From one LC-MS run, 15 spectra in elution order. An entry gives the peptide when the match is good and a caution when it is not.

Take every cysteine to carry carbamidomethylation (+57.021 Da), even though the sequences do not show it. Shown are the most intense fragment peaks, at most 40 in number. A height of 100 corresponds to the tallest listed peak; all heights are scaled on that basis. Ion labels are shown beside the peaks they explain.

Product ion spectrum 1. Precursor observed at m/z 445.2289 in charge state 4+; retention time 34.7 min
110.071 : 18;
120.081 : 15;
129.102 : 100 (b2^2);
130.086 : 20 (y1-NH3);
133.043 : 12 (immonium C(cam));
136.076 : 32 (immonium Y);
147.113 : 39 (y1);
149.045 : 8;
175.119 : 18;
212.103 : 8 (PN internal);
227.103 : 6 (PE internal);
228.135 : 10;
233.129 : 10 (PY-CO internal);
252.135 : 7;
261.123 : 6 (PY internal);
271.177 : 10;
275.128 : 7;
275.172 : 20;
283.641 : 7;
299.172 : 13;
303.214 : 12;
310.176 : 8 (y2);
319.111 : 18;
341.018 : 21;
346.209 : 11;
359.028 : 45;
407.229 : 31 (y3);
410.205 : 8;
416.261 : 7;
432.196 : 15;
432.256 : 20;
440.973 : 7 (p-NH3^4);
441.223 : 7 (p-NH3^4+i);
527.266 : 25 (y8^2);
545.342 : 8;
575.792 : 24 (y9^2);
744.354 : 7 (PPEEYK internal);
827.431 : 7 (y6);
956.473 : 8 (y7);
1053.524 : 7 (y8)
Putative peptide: KKPNCPPEEYKPYK (0.99)
Modified residues: only the fixed ones; Mass error: -0.2 ppm; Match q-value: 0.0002; Order not shown by the fragments: P3-C5, E9-K11

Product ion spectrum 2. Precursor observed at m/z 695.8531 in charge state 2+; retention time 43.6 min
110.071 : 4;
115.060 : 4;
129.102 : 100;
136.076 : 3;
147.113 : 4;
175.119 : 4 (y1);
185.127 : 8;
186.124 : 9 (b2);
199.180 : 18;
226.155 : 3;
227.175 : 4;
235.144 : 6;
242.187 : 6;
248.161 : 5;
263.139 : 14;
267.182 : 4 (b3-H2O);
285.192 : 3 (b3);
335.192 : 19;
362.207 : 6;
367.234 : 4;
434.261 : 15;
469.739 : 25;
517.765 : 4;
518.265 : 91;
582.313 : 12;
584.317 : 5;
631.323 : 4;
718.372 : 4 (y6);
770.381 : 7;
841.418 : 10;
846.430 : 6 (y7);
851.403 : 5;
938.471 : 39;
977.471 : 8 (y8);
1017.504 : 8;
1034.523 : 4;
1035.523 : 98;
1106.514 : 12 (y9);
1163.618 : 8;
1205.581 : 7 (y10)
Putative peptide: GKVEMQAETLER (0.90)
Modified residues: none; Mass error: -0.4 ppm; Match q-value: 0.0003; Order not shown by the fragments: G1-K2, A7-E11

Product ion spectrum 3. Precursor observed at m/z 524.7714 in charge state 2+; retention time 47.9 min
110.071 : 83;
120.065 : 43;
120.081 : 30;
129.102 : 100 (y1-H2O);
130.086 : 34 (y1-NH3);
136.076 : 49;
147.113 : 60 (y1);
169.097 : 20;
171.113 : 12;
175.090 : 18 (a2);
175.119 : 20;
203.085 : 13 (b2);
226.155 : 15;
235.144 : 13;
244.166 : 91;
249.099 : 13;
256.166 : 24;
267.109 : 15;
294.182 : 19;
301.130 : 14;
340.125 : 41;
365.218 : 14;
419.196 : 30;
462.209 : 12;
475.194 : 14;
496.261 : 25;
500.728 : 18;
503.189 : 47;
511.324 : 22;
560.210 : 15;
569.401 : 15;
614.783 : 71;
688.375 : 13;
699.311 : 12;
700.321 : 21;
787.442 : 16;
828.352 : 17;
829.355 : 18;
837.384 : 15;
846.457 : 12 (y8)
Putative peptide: MAEAISEGIK (0.60) / other (0.40)

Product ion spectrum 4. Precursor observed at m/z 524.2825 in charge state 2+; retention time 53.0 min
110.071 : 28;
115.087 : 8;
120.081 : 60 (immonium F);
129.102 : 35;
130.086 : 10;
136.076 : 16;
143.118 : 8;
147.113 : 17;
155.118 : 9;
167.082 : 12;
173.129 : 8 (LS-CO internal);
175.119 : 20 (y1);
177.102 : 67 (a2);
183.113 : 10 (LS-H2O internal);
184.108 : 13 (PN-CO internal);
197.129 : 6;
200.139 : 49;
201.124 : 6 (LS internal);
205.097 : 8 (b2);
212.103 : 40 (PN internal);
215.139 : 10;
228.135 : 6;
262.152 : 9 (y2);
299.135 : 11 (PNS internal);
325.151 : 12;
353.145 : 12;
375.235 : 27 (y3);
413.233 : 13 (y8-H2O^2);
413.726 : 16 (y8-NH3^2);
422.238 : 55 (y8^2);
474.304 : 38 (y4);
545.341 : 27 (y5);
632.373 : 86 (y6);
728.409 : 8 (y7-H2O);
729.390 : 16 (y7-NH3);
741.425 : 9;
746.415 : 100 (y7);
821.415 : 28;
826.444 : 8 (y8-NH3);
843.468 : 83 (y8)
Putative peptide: GFPNSAVLSR (0.99)
Modified residues: none; Mass error: -0.4 ppm; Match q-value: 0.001; Order not shown by the fragments: G1-F2

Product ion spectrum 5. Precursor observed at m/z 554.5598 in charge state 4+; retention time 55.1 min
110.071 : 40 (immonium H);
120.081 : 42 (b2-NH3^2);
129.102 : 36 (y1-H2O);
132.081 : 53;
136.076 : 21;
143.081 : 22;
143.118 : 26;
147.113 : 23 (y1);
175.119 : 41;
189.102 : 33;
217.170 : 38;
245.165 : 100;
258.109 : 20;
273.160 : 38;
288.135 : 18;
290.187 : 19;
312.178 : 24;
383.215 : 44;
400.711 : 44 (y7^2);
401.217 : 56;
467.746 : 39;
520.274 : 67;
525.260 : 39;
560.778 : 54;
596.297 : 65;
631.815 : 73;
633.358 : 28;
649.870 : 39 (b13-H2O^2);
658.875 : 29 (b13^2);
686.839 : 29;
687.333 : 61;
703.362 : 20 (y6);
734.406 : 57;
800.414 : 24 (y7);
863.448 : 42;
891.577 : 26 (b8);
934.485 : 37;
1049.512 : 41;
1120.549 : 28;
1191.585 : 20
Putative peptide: RVNVPIVLHGSSGVPDEAIQK (0.90)
Modified residues: none; Mass error: -0.9 ppm; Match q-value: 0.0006; Order not shown by the fragments: R1-L8, H9-G13, D16-Q20

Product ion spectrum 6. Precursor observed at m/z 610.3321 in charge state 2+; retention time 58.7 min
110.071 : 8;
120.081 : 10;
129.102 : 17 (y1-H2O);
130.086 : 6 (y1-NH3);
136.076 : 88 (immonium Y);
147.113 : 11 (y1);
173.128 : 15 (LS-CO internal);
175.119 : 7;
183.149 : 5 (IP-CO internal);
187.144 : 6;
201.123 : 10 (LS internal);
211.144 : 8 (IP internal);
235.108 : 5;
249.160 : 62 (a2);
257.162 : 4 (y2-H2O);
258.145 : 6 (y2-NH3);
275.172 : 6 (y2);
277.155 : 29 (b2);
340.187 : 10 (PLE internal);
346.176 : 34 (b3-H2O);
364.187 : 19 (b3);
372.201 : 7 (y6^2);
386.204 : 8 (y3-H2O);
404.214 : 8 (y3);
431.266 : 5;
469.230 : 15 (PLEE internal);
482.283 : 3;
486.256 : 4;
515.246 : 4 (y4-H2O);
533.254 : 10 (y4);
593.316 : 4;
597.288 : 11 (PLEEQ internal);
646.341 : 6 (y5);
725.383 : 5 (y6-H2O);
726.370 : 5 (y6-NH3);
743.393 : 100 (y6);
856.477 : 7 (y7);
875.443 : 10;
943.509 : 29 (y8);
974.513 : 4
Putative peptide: YLSIPLEEQK (0.99)
Modified residues: none; Mass error: +0.0 ppm; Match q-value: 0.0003; Order not shown by the fragments: Y1-L2

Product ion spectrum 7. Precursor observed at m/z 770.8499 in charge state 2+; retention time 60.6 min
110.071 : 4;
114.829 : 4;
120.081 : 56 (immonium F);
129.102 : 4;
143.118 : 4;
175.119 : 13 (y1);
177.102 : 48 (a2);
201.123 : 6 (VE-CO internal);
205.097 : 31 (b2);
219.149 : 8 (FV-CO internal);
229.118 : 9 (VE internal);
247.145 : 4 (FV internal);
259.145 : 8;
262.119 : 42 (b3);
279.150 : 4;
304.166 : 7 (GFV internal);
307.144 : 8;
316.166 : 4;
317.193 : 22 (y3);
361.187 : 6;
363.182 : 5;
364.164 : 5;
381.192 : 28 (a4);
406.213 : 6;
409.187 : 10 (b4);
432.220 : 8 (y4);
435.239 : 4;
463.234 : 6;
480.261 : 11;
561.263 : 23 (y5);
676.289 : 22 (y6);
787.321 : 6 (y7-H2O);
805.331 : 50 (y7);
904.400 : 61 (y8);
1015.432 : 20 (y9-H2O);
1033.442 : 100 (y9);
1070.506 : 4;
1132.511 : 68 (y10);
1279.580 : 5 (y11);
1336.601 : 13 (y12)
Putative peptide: GFGFVEVEDEDAAR (0.99)
Modified residues: none; Mass error: +0.7 ppm; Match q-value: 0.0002; Order not shown by the fragments: G1-F2

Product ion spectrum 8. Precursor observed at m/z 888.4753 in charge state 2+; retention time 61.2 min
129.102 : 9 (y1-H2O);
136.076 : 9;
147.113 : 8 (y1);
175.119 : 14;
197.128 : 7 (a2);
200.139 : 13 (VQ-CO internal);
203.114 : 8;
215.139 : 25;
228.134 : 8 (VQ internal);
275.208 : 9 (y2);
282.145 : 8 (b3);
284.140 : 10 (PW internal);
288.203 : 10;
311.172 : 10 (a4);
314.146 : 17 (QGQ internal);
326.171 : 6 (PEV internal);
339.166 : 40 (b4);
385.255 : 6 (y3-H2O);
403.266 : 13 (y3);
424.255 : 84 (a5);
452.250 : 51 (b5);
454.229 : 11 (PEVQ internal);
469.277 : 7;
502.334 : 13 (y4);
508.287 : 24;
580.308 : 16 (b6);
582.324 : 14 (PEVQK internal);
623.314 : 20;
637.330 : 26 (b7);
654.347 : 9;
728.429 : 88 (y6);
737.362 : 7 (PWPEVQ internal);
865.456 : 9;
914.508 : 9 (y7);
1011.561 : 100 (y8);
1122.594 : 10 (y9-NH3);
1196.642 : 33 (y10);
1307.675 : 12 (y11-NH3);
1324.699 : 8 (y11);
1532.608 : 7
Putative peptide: [-17.0265]-QLGGIQGQPWPEVQKK (0.99)
Modified residues: cyclisation to pyroglutamate on the N-terminus; Mass error: -0.3 ppm; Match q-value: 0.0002; Order not shown by the fragments: Q1-G3, P11-E12

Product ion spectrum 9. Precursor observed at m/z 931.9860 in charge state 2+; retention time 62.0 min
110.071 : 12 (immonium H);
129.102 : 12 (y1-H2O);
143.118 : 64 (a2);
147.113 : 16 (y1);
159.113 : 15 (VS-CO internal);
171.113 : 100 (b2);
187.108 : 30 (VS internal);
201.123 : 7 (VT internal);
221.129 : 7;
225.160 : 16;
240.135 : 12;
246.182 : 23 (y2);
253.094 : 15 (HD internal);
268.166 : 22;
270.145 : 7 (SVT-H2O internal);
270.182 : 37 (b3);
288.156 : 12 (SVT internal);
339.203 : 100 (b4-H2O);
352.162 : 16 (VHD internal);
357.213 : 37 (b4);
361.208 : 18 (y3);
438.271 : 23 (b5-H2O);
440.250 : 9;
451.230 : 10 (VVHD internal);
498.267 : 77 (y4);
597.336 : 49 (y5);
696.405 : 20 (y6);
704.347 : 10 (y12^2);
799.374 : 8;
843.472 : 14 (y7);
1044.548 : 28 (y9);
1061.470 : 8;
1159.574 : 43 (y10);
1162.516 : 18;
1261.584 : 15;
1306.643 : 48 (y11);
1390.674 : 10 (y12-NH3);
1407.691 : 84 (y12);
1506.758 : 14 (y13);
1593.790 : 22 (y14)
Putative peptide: AVVSVTFDNSFVVHDVK (0.99)
Modified residues: none; Mass error: +0.0 ppm; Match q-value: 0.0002; Order not shown by the fragments: A1-V2, N9-S10

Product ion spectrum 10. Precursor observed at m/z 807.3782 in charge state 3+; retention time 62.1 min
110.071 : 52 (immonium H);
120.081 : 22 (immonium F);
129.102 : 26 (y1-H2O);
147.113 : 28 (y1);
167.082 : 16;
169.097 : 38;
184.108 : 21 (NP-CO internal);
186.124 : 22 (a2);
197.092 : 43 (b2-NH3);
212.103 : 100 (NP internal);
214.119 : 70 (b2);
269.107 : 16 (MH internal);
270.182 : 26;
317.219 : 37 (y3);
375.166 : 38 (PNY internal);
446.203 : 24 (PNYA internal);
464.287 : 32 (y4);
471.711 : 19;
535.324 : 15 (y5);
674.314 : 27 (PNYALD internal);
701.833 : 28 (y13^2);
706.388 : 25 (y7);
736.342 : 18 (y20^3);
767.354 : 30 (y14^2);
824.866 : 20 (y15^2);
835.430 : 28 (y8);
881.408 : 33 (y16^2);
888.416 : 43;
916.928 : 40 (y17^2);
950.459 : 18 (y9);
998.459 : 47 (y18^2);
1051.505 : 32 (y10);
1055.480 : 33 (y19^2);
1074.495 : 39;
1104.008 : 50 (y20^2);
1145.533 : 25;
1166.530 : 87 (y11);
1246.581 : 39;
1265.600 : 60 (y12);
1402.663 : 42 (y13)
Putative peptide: VNPNYALDMHVDTDEGNAFGLK (0.99)
Modified residues: none; Mass error: +0.6 ppm; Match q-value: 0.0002; Order not shown by the fragments: V1-N2, G16-N17, G20-L21

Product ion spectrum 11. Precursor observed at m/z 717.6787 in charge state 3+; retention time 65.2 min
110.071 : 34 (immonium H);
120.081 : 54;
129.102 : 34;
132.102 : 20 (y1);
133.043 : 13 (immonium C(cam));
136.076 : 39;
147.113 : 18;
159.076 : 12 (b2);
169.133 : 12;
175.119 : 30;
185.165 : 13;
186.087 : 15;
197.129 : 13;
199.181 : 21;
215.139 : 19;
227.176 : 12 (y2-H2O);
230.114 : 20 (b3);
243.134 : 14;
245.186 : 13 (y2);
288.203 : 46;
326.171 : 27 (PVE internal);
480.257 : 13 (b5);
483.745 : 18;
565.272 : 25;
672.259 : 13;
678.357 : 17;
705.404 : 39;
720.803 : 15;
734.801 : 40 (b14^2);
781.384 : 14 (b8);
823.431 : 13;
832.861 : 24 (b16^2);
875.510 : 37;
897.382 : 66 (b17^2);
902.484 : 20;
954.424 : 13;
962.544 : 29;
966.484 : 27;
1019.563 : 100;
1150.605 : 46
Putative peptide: SAAIHSDVMGSDHCPVELII (0.90)
Modified residues: only the fixed ones; Mass error: +0.3 ppm; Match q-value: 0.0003; Order not shown by the fragments: S1-A2, I4-H5, S6-V8, M9-C14, P15-V16

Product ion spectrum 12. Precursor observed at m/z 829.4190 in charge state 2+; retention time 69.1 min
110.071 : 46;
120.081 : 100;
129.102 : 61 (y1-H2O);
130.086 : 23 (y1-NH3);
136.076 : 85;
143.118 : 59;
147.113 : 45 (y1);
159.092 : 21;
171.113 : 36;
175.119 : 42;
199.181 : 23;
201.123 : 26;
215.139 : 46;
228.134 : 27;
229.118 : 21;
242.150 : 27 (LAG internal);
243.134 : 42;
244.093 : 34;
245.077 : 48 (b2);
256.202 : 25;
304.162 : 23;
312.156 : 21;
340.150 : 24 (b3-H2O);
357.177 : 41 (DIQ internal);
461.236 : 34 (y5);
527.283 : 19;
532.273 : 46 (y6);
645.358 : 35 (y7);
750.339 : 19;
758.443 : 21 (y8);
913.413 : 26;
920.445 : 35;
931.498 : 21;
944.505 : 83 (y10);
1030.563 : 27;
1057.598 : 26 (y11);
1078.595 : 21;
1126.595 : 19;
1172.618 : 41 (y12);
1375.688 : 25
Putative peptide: EDIQDLGEILAGGAEK (0.99)
Modified residues: none; Mass error: +1.7 ppm; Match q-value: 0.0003; Order not shown by the fragments: E1-D2, I3-Q4, G7-E8, G12-E15

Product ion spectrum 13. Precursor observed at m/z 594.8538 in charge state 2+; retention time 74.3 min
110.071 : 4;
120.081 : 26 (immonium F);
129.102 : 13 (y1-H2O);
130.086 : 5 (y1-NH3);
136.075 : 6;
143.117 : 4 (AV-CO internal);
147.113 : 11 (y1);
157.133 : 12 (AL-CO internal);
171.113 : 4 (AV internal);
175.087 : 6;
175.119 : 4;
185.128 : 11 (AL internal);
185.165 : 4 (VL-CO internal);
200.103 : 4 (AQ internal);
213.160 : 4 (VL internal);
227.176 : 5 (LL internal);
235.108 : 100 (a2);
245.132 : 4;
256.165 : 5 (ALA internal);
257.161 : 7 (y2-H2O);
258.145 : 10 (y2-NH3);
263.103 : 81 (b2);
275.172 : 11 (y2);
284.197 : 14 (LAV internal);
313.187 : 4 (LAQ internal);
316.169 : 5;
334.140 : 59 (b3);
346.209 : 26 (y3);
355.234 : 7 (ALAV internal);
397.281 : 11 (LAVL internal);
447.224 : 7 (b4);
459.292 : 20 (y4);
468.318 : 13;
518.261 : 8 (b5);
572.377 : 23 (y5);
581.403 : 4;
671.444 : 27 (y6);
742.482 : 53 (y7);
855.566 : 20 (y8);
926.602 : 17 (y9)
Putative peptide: DFALAVLLAQK (0.99)
Modified residues: none; Mass error: +1.4 ppm; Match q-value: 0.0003; Order not shown by the fragments: D1-F2

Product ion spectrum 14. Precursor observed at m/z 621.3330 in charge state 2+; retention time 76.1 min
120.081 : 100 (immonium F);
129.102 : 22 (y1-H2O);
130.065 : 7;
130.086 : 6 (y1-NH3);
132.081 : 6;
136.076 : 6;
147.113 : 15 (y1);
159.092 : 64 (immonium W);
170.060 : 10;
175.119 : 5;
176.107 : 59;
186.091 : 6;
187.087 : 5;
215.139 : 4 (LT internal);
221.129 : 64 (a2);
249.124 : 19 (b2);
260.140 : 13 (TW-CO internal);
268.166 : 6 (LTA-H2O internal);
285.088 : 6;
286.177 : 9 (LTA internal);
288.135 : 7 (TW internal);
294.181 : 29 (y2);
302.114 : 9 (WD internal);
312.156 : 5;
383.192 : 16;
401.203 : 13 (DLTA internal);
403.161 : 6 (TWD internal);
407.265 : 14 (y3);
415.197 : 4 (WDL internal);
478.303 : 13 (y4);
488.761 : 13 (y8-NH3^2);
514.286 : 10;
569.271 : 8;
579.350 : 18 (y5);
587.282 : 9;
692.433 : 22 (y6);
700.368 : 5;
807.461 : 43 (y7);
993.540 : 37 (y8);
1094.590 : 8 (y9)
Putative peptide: FTWDLTAIFK (0.99)
Modified residues: none; Mass error: +1.8 ppm; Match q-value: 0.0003; Order not shown by the fragments: none

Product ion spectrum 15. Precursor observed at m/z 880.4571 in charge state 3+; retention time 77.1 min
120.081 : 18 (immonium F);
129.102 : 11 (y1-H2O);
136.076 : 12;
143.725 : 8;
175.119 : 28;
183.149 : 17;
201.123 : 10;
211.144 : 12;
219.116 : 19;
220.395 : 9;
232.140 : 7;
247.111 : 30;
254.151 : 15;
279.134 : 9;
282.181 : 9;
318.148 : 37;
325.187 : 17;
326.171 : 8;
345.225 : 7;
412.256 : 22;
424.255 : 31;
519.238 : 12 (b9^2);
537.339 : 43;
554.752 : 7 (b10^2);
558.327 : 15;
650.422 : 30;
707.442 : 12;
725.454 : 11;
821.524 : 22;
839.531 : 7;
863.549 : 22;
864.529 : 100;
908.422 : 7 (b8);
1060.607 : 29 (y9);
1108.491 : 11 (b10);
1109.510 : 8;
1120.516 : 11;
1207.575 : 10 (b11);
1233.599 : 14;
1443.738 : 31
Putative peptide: SHNLNQDVEAVLCVPFTIIQDVK (0.60) / other (0.40)

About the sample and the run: The digestion used trypsin. Measured on Orbitrap Exploris 480 (HCD).